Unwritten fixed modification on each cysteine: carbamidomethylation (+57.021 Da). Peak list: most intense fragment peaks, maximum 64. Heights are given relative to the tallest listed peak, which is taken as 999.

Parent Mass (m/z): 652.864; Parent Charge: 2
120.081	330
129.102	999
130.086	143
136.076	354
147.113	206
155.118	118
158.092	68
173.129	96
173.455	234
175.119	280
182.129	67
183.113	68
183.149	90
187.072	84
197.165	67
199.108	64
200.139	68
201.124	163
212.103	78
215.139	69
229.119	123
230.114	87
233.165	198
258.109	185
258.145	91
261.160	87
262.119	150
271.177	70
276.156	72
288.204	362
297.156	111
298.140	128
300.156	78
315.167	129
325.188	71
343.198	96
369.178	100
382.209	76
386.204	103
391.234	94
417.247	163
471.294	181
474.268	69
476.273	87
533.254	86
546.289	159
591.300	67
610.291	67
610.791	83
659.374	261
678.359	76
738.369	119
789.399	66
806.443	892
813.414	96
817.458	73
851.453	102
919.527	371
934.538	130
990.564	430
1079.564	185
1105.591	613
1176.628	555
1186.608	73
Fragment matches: y1 = 175.12 | y2 = 288.20 | y3 = 417.25 | y4 = 546.29 | y5 = 659.37 | y6 = 806.44 | y7 = 919.53 | y8 = 990.56 | y9 = 1105.59 | y10 = 1176.63 | b2 = 200.14 | b3 = 315.17 | b4 = 386.20 | y1-NH3 = 158.09 | y2-NH3 = 271.18 | b2-H2O = 182.13 | b2-NH3 = 183.11 | b3-H2O = 297.16 | b3-NH3 = 298.14 | b4-NH3 = 369.18 | internal AD = 187.07 | internal IF-CO = 233.17 | internal ADA = 258.11 | internal IF = 261.16 | internal DAI = 300.16 | imm. F = 120.08
Possible sequences:
* KADAIFIEELR	99%
Molecular formula: C59H97N15O18; Bond coverage: 10 of 10; From protein: GMP synthase [glutamine-hydrolyzing] (guaA, D5RB99); Observed mass: 1303.713 Da

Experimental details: This one is from Fusobacterium nucleatum subsp. nucleatum ATCC 23726. Conditions of this sample: strain: ATCC 23726; material: cells; genome: NZ_CP028109.1. The digesting enzyme was trypsin. Spectra were recorded on Orbitrap Fusion using HCD fragmentation.